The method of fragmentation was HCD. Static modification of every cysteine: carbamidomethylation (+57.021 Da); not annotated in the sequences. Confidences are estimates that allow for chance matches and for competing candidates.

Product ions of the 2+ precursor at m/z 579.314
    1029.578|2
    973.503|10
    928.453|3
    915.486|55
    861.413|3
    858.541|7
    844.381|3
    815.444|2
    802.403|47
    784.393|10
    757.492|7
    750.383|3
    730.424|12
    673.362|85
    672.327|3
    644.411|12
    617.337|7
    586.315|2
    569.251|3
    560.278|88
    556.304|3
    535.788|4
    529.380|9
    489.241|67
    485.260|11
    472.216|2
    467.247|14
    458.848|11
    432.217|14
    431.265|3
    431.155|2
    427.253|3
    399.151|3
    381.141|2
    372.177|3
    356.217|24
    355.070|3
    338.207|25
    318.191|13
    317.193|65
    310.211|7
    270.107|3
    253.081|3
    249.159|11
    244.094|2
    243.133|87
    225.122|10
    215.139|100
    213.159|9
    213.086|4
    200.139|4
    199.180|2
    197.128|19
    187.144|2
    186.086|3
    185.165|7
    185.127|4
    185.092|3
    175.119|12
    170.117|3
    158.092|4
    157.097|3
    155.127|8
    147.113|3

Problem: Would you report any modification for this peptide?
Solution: Yes, report deamidation on N8.

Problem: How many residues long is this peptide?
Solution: Residues: 11.

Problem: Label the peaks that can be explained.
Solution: {"y1": 175.119, "y3": 317.193, "y4": 432.217, "y5": 489.241, "y6": 560.278, "y7": 673.362, "y8": 802.403, "y9": 915.486, "b2": 243.133, "b3": 356.217, "b4": 485.260, "y1-NH3": 158.092, "y5-NH3": 472.216, "y8-H2O": 784.393, "b2-H2O": 225.122, "b3-H2O": 338.207, "b4-H2O": 467.247, "a2": 215.139, "internal LA": 185.127, "internal AGN(deam)": 244.094, "internal LELA": 427.253}

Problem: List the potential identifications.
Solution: {"EILELAGN(deam)AAR": 0.99}

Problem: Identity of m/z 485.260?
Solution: Peak m/z 485.260 -> b4: the first 4 residues (EILE), charge 1+.

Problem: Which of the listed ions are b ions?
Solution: b2, b3 and b4.

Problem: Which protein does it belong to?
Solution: Histone H2A type 1-B/E (H2AC4, P04908), residues 62 to 72 (shared; other genes: 13).